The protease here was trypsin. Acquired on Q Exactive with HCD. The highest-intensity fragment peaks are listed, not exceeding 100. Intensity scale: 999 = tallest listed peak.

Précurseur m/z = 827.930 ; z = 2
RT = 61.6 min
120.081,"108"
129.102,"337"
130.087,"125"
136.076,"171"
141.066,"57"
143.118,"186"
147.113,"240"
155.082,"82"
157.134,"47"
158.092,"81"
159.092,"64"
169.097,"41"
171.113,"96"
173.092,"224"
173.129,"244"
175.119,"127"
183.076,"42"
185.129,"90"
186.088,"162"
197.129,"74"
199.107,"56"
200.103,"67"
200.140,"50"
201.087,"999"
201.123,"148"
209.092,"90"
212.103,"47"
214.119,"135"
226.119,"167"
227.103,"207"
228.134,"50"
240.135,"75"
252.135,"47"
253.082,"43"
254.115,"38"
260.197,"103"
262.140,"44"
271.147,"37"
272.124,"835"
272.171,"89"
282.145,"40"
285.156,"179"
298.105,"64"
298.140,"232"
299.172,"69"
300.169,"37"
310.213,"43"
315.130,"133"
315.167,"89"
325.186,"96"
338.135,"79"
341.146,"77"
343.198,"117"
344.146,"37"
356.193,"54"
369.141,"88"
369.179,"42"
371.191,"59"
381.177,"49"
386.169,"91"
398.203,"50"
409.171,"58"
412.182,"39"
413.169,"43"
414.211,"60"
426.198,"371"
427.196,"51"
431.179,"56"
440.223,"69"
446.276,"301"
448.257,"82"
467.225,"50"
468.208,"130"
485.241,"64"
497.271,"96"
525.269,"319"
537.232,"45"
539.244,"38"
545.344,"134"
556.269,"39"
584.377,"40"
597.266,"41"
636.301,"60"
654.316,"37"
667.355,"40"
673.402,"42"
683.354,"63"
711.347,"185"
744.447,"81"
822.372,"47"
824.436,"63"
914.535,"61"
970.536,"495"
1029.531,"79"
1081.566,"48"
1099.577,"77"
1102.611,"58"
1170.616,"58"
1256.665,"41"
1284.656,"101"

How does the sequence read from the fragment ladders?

The uncharged mass of the precursor at m/z 827.930 (2+) is 1653.845 Da.

Take water plus a proton (19.018) as the start and read the y series from the C-terminus:
y1 147.113: +128.095 = K
y2 260.197: +113.084 = L/I
y3 446.276: +186.079 = W
y4 545.344: +99.068 = V
y5 673.402: +128.058 = Q
y6 744.447: +71.045 = A
y8 970.536: +226.089 = a gap consistent with E + P
y9 1099.577: +129.041 = E
y10 1170.616: +71.039 = A
y11 1284.656: +114.040 = N
Interval from the last y ion to the full peptide (MH+): 370.20 = a gap, not read here

The b-ion series, read from the N-terminus, with a start of 1.007 (one proton):
b2 201.087: +200.080 = a gap consistent with A + E
b3 272.124: +71.037 = A
b4 371.191: +99.067 = V
b6 556.269: +185.078 = a gap consistent with A + N, or G + Q

What the steps support is <200.080>AVNAE<226.089>AQVWLK; they leave the rest open. Each L may be isoleucine.

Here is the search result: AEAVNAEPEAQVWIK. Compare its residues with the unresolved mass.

- AE: calculated 200.080, observed 200.080
- PE: calculated 226.095, observed 226.089
Calculated mass 1653.836 Da; observed 1653.845 Da.

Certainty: 0.99
What each peak is:
201.087  b2
272.124  b3
970.536  y8
426.198  int PEAQ
129.102  y1-H2O
525.269  int PEAQV
446.276  y3
147.113  y1
298.140  int AEP
173.092  a2
711.347  int PEAQVW
285.156  int AVN
545.344  y4
315.130  int NAE
468.208  b5-NH3
130.087  y1-NH3
343.198  a4
260.197  y2
1284.656  y11
744.447  y6
1099.577  y9
299.172  int AQV
159.092  imm. W
414.211  int QVW
371.191  b4
1170.616  y10
356.193  int AVNA
467.225  b5-H2O
1081.566  y9-H2O
673.402  y5
183.076  b2-H2O
412.182  int NAEP
556.269  b6
254.115  b3-H2O
539.244  b6-NH3